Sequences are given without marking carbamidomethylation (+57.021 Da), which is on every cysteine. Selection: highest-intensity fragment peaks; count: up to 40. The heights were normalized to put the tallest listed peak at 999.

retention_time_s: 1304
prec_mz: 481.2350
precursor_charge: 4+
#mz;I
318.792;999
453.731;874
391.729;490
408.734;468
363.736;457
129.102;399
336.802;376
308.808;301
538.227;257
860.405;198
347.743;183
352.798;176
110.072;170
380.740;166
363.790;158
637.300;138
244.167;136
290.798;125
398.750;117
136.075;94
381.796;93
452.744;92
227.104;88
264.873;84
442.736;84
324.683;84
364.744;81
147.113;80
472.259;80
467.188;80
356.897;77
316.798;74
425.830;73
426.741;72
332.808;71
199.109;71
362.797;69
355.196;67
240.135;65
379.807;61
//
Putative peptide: HEEAAVAPEKPSSSEEPK [strong, 90%]
Modified residues: none; Chemical formula: C81H128N22O32; Calculated mass: 1920.9065 Da; Intensity explained: 19%; Bond coverage: 6 of 17; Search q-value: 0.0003; Protein: Myristoylated alanine-rich C-kinase substrate (MARCKS, G1SS79); Taxon: Oryctolagus cuniculus; Neutral mass: 1920.911 Da
Assigned peaks: imm H 110.072, y1-H2O+ 129.102, y1+ 147.113, y2+ 244.167, y3-H2O+ 355.196, b4+ 467.188, b5+ 538.227, b6+ 637.300, y8+ 860.405

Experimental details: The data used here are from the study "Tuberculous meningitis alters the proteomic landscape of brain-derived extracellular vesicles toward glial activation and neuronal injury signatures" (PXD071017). The specimen is from Oryctolagus cuniculus. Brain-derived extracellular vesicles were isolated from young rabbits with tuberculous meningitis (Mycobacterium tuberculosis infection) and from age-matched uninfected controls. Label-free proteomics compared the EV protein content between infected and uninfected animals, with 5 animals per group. Experimental condition: material: brain-derived extracellular vesicles. For digestion, trypsin was used. The spectra were recorded on Orbitrap Exploris 240.